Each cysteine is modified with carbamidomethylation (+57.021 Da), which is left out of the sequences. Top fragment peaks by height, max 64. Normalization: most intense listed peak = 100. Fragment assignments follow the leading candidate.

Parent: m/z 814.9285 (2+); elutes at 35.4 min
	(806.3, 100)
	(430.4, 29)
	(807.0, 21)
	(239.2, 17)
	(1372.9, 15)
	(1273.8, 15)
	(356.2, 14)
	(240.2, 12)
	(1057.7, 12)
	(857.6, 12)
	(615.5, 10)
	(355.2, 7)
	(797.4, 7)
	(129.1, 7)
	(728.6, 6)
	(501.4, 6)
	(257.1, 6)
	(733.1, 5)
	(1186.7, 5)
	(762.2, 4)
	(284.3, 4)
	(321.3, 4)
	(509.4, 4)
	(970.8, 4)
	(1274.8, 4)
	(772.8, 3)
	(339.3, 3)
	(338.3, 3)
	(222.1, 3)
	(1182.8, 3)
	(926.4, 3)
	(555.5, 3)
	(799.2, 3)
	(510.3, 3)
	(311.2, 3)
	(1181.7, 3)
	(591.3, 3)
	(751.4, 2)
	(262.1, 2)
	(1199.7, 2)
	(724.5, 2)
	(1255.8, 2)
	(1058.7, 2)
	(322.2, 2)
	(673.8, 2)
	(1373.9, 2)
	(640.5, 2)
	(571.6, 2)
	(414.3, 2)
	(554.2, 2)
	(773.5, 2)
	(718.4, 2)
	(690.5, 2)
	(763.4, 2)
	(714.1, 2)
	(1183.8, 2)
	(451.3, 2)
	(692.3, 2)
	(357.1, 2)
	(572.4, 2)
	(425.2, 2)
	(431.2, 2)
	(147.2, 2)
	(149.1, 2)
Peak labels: 147.2 [y_1] | 239.2 [b_2-H2O] | 257.1 [b_2] | 262.1 [y_2] | 338.3 [b_3-H2O] | 339.3 [b_3-NH3] | 356.2 [b_3] | 357.1 [b_3 iso1] | 430.4 [y_4] | 501.4 [y_5] | 555.5 [b_5-NH3] | 615.5 [y_6] | 728.6 [y_7] | 806.3 [prec-H2O 2+] | 857.6 [y_8] | 970.8 [y_9] | 1057.7 [y_10] | 1058.7 [y_10 iso1] | 1181.7 [b_11-H2O] | 1182.8 [b_11-NH3] | 1183.8 [b_11-NH3 iso1] | 1186.7 [y_11] | 1199.7 [b_11] | 1255.8 [y_12-H2O] | 1273.8 [y_12] | 1274.8 [y_12 iso1] | 1372.9 [y_13] | 1373.9 [y_13 iso1]
Assignment: QKVSESIEINAPADK
Estimated probability: 0.99
Modified residues: none; Elemental formula: C69H117N19O26; Calculated mass: 1627.8417 Da; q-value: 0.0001; Order taken from the database: Q1-K2, P12-A13

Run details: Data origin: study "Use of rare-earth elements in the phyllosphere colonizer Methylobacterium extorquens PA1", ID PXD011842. The sample was sourced from Methylorubrum extorquens PA1. Sample conditions: strain: PA1; material: bacterial cells. Protease used: trypsin. MS2 spectra: HCD, acquired on Orbitrap Fusion. Fragment m/z values are accurate only to about 0.5.